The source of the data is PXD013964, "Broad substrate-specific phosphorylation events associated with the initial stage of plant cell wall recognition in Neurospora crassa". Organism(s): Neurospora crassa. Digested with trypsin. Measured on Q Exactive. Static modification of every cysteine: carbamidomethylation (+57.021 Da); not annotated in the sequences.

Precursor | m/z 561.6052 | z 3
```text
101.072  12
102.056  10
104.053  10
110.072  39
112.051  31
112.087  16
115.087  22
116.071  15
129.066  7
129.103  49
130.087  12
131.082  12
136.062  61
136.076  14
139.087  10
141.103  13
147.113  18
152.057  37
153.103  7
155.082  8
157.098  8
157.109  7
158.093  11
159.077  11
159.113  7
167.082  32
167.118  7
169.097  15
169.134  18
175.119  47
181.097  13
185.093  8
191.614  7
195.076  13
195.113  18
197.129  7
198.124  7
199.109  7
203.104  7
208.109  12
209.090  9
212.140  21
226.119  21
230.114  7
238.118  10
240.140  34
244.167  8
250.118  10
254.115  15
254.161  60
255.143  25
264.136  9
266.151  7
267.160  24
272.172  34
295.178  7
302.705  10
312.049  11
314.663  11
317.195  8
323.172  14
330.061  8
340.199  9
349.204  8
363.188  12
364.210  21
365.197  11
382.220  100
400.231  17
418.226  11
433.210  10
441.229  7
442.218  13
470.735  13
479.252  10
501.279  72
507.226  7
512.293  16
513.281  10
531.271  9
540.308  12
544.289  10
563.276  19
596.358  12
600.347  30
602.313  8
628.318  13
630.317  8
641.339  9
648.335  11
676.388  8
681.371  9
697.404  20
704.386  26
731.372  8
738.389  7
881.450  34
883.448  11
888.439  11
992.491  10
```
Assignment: RPQPPQDS[Phospho]PVTQPR 99%
PTMs: phosphorylation on S8 | Formula: C68H112N23O25P | Calculated monoisotopic mass: 1681.7937 Da | Precursor error: +0.0 ppm | Share of listed intensity explained: 39% | Protein's organism: Neurospora crassa | Observed mass: 1681.794 Da | Stretches of unproven order: R1-P2, P5-Q6, D7-S8
Explained peaks:
  101.072 immonium Q
  112.087 immonium R-NH3
  157.109 y1-H2O
  158.093 y1-NH3
  175.119 y1
  191.614 b3 2+
  240.140 b4 2+
  254.161 b2
  255.143 y2-NH3
  272.172 y2
  323.172 internal PQP
  340.199 y6-H2O 2+
  349.204 y6 2+
  364.210 b3-H2O
  365.197 b3-NH3
  382.220 b3
  400.231 y3
  441.229 y8-H3PO4 2+
  501.279 y4
  600.347 y5
  602.313 y11-H3PO4 2+
  676.388 a6
  697.404 y6
  704.386 b6
  881.450 y8-H3PO4
  888.439 b8-H3PO4